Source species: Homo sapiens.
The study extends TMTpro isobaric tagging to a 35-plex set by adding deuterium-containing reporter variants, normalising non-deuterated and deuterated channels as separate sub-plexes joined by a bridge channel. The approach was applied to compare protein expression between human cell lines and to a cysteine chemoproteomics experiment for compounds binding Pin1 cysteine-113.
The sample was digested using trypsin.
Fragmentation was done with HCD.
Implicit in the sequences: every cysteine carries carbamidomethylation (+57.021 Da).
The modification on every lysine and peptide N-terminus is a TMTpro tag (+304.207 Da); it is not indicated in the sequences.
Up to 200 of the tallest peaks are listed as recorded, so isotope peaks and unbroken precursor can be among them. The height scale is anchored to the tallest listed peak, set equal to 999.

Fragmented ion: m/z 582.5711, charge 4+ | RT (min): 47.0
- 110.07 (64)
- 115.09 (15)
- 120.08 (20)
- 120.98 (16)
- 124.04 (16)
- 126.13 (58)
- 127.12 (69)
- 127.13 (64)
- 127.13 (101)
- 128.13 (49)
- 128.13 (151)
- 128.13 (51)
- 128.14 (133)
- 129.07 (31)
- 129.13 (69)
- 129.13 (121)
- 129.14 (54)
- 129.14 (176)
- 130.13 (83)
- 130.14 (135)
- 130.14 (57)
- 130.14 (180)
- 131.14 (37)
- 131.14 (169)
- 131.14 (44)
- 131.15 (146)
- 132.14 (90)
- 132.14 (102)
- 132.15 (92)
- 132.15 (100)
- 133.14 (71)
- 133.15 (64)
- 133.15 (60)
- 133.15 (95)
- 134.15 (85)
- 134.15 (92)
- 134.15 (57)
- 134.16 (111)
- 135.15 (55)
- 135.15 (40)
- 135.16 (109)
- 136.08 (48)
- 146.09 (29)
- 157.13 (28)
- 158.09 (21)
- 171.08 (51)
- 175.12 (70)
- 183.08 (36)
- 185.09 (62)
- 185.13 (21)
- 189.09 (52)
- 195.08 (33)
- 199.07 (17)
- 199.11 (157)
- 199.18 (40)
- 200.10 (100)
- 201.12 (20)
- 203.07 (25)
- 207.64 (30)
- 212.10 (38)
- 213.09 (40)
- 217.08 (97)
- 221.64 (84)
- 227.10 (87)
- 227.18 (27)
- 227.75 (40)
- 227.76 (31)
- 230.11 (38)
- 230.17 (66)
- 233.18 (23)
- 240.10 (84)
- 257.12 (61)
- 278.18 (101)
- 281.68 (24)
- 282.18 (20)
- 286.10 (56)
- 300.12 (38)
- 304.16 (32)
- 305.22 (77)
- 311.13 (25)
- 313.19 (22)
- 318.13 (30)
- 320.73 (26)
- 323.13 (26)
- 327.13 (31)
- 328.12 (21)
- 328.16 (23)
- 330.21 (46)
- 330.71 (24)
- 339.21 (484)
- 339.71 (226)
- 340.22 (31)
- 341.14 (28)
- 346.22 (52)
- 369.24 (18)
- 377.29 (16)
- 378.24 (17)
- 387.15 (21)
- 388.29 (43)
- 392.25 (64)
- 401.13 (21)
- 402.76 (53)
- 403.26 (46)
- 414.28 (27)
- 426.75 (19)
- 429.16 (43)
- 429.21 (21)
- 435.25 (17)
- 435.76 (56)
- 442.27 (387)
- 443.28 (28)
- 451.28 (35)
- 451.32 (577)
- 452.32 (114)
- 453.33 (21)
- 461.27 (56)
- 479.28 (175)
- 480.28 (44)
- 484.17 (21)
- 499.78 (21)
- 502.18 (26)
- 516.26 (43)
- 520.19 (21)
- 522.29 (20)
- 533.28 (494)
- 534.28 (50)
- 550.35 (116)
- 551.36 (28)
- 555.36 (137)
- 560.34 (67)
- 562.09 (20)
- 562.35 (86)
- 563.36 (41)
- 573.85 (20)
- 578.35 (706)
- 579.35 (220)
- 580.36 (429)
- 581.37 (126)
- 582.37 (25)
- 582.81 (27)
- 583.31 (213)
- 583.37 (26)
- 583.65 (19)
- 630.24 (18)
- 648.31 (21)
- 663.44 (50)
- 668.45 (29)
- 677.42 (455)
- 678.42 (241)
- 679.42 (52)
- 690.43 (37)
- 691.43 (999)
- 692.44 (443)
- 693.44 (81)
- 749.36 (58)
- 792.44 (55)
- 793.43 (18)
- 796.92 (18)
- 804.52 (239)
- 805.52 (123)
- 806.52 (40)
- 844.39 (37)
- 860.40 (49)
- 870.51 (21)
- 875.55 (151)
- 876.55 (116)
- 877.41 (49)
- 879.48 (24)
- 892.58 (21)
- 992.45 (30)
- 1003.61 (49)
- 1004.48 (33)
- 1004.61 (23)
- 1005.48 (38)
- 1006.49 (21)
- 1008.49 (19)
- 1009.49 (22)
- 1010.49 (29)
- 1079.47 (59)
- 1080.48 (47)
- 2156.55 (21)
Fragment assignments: 451.32 is y1 | 580.36 is y2 | 677.42 is y3 | 339.21 is y3 2+ | 792.44 is y4 | 879.48 is y5 | 392.25 is b1 | 479.28 is b2 | 578.35 is b3 | 691.43 is b4 | 804.52 is b5 | 875.55 is b6 | 1003.61 is b7 | 562.35 is y2-H2O | 281.68 is y2-H2O 2+ | 330.21 is y3-H2O 2+ | 461.27 is b2-H2O | 560.34 is b3-H2O | 451.28 is a2 | 550.35 is a3 | 663.44 is a4 | 157.13 is IA-CO internal | 171.08 is TS-H2O internal | 185.09 is DP-CO internal | 185.13 is IA internal | 189.09 is TS internal | 199.07 is TD-H2O internal | 199.11 is PE-CO internal | 199.18 is LI-CO internal | 200.10 is AQ internal | 203.07 is SD internal | 212.10 is QT-H2O internal | 213.09 is DP internal | 217.08 is TD internal | 227.10 is PE internal | 227.18 is LI internal | 230.11 is QT internal | 257.12 is QQ internal | 300.12 is SDP internal | 313.19 is IAQ internal | 318.13 is TDT internal | 328.16 is AQQ internal | 429.16 is SDPE internal | 429.21 is AQQT internal | 305.22 is intact tag | 126.13 is reporter ion | 127.12 is reporter ion | 127.13 is reporter ion | 127.13 is reporter ion | 128.13 is reporter ion | 128.13 is reporter ion | 128.13 is reporter ion | 128.14 is reporter ion | 129.13 is reporter ion | 129.13 is reporter ion | 129.14 is reporter ion | 129.14 is reporter ion | 130.13 is reporter ion | 130.14 is reporter ion | 130.14 is reporter ion | 130.14 is reporter ion | 131.14 is reporter ion | 131.14 is reporter ion | 131.14 is reporter ion | 131.15 is reporter ion | 132.14 is reporter ion | 132.14 is reporter ion | 132.15 is reporter ion | 132.15 is reporter ion | 133.14 is reporter ion | 133.15 is reporter ion | 133.15 is reporter ion | 133.15 is reporter ion | 134.15 is reporter ion | 134.15 is reporter ion | 134.15 is reporter ion | 134.16 is reporter ion | 135.15 is reporter ion | 135.15 is reporter ion | 135.16 is reporter ion | 330.71 is y3-H2O 2+ isotope | 339.71 is y3 2+ isotope | 340.22 is y3 2+ 2nd isotope | 452.32 is y1 isotope | 453.33 is y1 2nd isotope | 480.28 is b2 isotope | 551.36 is a3 isotope | 563.36 is y2-H2O isotope | 579.35 is b3 isotope | 581.37 is y2 isotope | 678.42 is y3 isotope | 679.42 is y3 2nd isotope | 692.44 is b4 isotope | 693.44 is b4 2nd isotope | 805.52 is b5 isotope | 806.52 is b5 2nd isotope | 876.55 is b6 isotope | 1004.61 is b7 isotope
Peptide: SSVLIAQQTDTSDPEK - confident
Calculated monoisotopic mass: 2326.2513 Da; Precursor mass error: +1.7 ppm; Cleavages seen: 12 of 15; Source protein: Ran GTPase-activating protein 1 (RANGAP1, P46060); Protein positions: 453-468; Protein's organism: Homo sapiens; Order taken from the database: Q8-T11